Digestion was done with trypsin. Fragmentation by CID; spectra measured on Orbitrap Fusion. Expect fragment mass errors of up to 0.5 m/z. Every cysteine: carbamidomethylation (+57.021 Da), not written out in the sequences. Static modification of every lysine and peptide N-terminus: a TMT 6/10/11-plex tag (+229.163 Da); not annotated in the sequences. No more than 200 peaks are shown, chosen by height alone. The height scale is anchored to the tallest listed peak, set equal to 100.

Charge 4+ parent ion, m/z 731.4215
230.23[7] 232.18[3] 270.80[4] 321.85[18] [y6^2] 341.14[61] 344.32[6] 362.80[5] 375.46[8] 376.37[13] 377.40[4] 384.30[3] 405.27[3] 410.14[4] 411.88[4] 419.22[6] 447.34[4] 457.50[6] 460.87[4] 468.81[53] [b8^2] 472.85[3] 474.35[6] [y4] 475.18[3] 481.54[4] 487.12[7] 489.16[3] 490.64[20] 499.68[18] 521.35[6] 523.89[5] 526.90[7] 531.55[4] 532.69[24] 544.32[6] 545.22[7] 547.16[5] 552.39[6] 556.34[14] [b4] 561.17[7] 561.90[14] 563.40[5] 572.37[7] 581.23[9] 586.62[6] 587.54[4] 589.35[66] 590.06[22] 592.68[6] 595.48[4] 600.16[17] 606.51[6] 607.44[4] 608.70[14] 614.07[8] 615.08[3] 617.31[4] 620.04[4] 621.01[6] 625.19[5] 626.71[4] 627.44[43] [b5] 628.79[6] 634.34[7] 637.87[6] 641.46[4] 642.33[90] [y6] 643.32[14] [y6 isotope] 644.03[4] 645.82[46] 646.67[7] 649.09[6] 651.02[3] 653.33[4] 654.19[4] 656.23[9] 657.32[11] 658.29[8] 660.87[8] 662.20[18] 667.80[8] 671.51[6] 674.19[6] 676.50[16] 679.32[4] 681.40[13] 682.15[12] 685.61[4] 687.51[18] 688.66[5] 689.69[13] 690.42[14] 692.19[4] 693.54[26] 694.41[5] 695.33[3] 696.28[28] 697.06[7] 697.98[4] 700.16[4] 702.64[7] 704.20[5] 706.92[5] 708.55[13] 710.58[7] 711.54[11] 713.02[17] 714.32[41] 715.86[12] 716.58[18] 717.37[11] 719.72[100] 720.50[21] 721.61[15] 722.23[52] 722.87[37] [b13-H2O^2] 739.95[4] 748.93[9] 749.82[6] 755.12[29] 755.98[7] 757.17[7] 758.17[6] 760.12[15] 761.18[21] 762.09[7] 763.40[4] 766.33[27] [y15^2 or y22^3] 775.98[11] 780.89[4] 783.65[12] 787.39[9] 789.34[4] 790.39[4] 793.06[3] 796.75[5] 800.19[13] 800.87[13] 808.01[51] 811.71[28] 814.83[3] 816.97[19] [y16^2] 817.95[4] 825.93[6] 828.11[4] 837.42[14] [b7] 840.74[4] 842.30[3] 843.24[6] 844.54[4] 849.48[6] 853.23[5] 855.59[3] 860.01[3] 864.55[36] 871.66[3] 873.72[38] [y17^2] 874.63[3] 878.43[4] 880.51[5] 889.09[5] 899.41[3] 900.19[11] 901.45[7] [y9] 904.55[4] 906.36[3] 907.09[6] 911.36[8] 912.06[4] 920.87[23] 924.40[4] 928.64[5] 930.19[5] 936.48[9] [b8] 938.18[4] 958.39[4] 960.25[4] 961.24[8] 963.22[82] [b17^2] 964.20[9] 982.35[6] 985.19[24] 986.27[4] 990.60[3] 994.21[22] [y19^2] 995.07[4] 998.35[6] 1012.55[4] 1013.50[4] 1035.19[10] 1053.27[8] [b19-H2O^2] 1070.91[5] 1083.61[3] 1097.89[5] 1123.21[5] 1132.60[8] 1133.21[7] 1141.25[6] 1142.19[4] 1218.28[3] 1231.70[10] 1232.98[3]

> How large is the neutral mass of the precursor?
2921.657 Da. Working: subtract the proton mass 1.00728 from the m/z, then multiply by 4.

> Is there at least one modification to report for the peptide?
No reportable modification.

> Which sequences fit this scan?
AGVVAPLVQLLTAHPDLPTASPAVAER (confident)

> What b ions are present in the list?
b4, b5, b7, b8 and b17.

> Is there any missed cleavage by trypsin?
The peptide contains none.

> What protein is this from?
Vacuolar protein 8 (PAPYR_2842, A0ABQ8UUE2), residues 113 to 139.

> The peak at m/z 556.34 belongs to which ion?
Identity of m/z 556.34: b4 - the first 4 residues (AGVV), charge 1+.